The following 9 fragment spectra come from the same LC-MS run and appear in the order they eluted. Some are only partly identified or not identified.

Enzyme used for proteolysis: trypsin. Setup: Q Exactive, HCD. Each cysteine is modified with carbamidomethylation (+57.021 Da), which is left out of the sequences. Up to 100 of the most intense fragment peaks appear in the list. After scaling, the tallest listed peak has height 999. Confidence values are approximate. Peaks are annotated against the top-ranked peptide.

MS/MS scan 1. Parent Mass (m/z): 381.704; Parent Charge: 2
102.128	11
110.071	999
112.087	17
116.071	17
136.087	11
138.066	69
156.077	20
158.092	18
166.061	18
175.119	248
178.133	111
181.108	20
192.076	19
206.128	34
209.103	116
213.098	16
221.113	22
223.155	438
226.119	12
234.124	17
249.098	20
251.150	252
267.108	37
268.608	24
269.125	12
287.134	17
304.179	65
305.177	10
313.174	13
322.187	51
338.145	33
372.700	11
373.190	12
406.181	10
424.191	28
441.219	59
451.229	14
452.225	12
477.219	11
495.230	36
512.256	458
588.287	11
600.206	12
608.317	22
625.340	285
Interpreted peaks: no ion series assigned
Proposed sequence: none found

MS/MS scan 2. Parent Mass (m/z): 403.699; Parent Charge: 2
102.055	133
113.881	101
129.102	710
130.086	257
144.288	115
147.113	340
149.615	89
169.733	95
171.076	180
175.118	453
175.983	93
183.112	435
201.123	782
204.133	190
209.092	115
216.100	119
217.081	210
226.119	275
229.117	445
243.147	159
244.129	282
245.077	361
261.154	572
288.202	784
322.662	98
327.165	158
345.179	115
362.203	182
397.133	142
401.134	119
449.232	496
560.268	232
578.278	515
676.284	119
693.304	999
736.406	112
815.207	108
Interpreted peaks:
147.113: y1 +K
261.154: y2 +N
362.203: y3 +T
449.232: y4 +S
578.278: y5 +E
693.304: y6 +D
229.117: b2 +ID
129.102: y1-H2O
130.086: y1-NH3
243.147: y2-H2O
244.129: y2-NH3
345.179: y3-NH3
560.268: y5-H2O
676.284: y6-NH3
201.123: a2
216.100: int(TN)
217.081: int(ES)
245.077: int(DE)
102.055: imm E
Proposed sequence: IDESTNK
Match probability: 0.99
Could also be: none
Modifications: none

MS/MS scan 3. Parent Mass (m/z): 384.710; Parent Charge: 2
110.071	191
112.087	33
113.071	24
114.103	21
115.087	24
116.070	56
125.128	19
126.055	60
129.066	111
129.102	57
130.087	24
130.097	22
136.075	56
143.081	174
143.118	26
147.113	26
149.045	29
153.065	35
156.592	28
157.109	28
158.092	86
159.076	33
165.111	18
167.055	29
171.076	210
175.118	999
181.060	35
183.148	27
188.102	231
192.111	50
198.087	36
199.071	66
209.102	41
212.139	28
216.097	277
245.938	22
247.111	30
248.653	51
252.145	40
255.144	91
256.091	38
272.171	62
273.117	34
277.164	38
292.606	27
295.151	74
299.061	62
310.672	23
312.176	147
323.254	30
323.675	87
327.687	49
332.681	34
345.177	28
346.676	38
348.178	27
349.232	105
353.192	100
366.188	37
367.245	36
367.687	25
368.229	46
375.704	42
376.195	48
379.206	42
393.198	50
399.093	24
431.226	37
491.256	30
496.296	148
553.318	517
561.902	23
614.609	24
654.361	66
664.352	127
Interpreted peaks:
175.118: y1 +R
312.176: y2 +H
496.296: y4 +LA
248.653: y4++
553.318: y5 +G
277.164: y5++
654.361: y6 +T
327.687: y6++
216.097: b2 +NT
273.117: b3 +G
157.109: y1-H2O
158.092: y1-NH3
295.151: y2-NH3
366.188: y3-NH3
198.087: b2-H2O
199.071: b2-NH3
256.091: b3-NH3
188.102: a2
375.704: parent-H2O++
376.195: parent-NH3++
159.076: int(TG)
209.102: int(AH)
379.206: int(GLAH)
110.071: imm H
112.087: imm R-NH3
Proposed sequence: NTGLAHR
Match probability: 0.60
Could also be: none

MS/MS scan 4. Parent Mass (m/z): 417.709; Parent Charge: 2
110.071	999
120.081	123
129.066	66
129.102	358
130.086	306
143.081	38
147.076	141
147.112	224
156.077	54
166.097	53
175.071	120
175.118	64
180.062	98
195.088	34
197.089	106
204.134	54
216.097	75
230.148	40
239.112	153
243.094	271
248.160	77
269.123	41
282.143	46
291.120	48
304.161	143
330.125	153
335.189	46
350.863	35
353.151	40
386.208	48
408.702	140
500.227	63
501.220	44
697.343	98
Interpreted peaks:
147.112: y1 +K
248.160: y2 +T
335.189: y3 +S
697.343: y6 +TNF
239.112: b2 +HT
353.151: b3 +N
500.227: b4 +F
129.102: y1-H2O
130.086: y1-NH3
230.148: y2-H2O
408.702: parent-H2O++
216.097: int(TN)
110.071: imm H
120.081: imm F
Proposed sequence: HTNFSTK
Match probability: 0.90
Could also be: none
Modifications: none

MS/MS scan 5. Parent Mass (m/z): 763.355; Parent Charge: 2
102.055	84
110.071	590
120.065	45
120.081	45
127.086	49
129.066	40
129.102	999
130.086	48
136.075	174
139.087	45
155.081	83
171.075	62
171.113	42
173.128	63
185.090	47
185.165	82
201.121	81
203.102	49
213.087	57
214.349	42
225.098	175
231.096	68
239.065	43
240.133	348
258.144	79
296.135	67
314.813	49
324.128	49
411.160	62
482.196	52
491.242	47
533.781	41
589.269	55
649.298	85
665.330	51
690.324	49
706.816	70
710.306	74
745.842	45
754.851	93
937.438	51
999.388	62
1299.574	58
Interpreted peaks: no ion series assigned
Proposed sequence: unknown

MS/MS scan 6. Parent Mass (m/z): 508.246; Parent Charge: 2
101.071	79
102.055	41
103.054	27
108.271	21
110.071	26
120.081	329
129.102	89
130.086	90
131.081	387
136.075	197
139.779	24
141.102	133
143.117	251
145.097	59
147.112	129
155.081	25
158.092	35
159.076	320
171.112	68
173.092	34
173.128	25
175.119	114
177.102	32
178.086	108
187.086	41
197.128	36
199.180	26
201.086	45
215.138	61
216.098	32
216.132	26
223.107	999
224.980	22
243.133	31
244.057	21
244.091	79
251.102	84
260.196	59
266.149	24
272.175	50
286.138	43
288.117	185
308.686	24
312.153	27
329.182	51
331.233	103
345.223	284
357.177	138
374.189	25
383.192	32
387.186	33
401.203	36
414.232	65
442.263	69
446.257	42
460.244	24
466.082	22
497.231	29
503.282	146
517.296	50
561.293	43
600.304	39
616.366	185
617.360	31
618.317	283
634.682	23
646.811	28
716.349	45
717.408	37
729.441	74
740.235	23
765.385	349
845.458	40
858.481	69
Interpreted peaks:
175.119: y1 +R
345.223: y3 +GI
460.244: y4 +D
561.293: y5 +T
618.317: y6 +G
765.385: y7 +F
383.192: y7++
251.102: b2 +SY
158.092: y1-NH3
600.304: y6-H2O
374.189: y7-H2O++
223.107: a2
131.081: int(GT-CO)
143.117: int(GI-CO)
159.076: int(GT)
171.112: int(GI)
286.138: int(DGI)
387.186: int(TDGI)
120.081: imm F
136.075: imm Y
Proposed sequence: SYFGTDGIR
Match probability: 0.90
Could also be: none
Modifications: none

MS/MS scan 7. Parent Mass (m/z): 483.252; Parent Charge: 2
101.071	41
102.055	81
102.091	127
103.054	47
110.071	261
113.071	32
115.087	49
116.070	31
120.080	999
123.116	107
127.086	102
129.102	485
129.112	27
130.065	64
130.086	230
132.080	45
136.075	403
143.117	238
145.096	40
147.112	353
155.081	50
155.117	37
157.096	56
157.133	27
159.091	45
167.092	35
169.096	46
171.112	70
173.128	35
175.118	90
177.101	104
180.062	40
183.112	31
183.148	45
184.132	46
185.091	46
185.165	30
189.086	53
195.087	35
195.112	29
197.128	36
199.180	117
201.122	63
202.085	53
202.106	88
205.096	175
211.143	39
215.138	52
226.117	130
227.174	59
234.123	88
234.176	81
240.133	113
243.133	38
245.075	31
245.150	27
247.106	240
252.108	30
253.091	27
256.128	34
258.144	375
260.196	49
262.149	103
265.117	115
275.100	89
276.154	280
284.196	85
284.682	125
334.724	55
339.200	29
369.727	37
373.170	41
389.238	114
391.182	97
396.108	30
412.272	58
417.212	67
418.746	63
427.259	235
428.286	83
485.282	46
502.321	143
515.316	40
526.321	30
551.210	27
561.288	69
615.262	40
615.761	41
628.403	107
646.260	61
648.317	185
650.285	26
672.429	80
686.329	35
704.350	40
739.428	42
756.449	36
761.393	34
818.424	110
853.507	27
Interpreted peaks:
147.112: y1 +K
276.154: y2 +E
391.182: y3 +D
561.288: y5 +GI
648.317: y6 +S
761.393: y7 +L
818.424: y8 +G
205.096: b2 +FG
129.102: y1-H2O
130.086: y1-NH3
258.144: y2-H2O
373.170: y3-H2O
177.101: a2
102.055: imm E
120.080: imm F
Proposed sequence: FGLSGIDEK
Match probability: 0.98
Could also be: none
Modifications: none

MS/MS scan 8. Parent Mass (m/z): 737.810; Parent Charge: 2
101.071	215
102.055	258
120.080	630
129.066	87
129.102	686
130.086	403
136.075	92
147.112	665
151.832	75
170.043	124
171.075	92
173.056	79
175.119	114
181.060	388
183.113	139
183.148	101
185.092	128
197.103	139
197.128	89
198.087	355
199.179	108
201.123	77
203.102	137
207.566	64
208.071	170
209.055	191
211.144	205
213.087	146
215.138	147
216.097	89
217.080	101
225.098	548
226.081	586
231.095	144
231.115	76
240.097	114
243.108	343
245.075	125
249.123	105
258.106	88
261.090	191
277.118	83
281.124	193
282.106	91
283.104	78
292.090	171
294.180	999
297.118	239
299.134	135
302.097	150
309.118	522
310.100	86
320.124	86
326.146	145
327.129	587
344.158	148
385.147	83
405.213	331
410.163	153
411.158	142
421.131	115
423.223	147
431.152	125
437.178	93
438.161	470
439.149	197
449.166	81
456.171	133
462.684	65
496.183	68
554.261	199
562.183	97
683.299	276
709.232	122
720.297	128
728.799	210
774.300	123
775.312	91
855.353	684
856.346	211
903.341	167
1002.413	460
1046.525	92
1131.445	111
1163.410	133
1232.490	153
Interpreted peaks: no ion series assigned
Proposed sequence: unidentified

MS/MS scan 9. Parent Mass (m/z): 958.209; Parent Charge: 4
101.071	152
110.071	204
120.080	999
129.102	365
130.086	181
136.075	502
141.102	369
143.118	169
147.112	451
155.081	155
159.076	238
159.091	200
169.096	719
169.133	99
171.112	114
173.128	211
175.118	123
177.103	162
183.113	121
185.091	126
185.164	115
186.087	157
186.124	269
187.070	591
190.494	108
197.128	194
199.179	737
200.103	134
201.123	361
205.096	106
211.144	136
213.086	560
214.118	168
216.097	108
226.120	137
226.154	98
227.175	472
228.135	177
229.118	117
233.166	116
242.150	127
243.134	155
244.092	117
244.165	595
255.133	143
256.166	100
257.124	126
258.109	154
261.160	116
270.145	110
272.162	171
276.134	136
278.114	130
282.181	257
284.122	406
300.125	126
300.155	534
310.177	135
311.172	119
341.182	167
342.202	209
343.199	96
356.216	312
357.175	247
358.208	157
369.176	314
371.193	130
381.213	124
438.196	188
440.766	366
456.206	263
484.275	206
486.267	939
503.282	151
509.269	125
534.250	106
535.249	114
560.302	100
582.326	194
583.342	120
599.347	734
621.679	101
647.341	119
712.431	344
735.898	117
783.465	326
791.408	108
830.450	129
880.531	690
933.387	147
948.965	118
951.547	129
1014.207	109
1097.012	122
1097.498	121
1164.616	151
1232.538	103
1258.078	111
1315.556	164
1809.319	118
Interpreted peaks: no ion series assigned
Proposed sequence: not identified